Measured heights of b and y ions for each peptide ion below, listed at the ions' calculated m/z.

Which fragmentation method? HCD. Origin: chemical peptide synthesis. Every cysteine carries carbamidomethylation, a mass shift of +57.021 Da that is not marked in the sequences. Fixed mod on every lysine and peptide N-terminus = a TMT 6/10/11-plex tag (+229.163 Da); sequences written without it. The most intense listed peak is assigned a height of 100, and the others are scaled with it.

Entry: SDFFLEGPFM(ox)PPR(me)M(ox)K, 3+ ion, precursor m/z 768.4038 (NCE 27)
(317.2022, 12) [b(1)]
(376.2757, 7) [y(1)]
(432.2292, 63) [b(2)]
(444.2704, 20) [y(5)²⁺]
(579.2976, 9) [b(3)]
(639.8486, 8) [y(8)²⁺]
(668.3594, 100) [y(9)²⁺]
(732.8807, 18) [y(10)²⁺]
(789.4227, 23) [y(11)²⁺]
(839.4501, 17) [b(5)]
(862.9569, 8) [y(12)²⁺]
(887.5334, 9) [y(5)]
(936.4911, 32) [y(13)²⁺]
(968.4927, 52) [b(6)]
(994.0046, 8) [y(14)²⁺]
(1025.5142, 14) [b(7)]
(1416.6707, 12) [b(10)]

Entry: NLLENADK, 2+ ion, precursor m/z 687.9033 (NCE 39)
(344.2131, 90) [b(1)]
(376.2757, 100) [y(1)]
(457.2972, 63) [b(2)]
(491.3027, 16) [y(2)]
(562.3398, 13) [y(3)]
(570.3813, 35) [b(3)]
(676.3827, 22) [y(4)]
(699.4238, 25) [b(4)]
(805.4253, 17) [y(5)]
(813.4668, 13) [b(5)]
(884.5039, 6) [b(6)]
(918.5094, 13) [y(6)]
(999.5308, 14) [b(7)]
(1031.5934, 6) [y(7)]

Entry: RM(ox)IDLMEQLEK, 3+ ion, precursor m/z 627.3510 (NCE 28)
(376.2757, 67) [y(1)]
(381.2125, 100) [b(4)²⁺]
(437.7545, 17) [b(5)²⁺]
(503.2748, 25) [b(6)²⁺]
(503.7757, 17) [y(6)²⁺]
(505.3183, 100) [y(2)]
(567.7961, 67) [b(7)²⁺]
(617.8312, 25) [y(8)²⁺]
(618.4024, 83) [y(3)]
(631.8254, 92) [b(8)²⁺]
(688.3674, 42) [b(9)²⁺]
(746.4610, 33) [y(4)]
(752.8887, 17) [b(10)²⁺]
(875.5035, 17) [y(5)]
(1119.6281, 25) [y(7)]

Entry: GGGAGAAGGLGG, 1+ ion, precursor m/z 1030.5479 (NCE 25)
(287.1917, 6) [b(1)]
(344.2131, 6) [b(2)]
(401.2346, 7) [b(3)]
(431.2249, 2) [y(6)]
(472.2717, 30) [b(4)]
(502.2620, 1) [y(7)]
(529.2932, 19) [b(5)]
(559.2834, 2) [y(8)]
(600.3303, 57) [b(6)]
(630.3206, 2) [y(9)]
(671.3674, 76) [b(7)]
(687.3420, 3) [y(10)]
(728.3889, 36) [b(8)]
(744.3635, 6) [y(11)]
(785.4103, 41) [b(9)]
(898.4944, 100) [b(10)]
(955.5159, 36) [b(11)]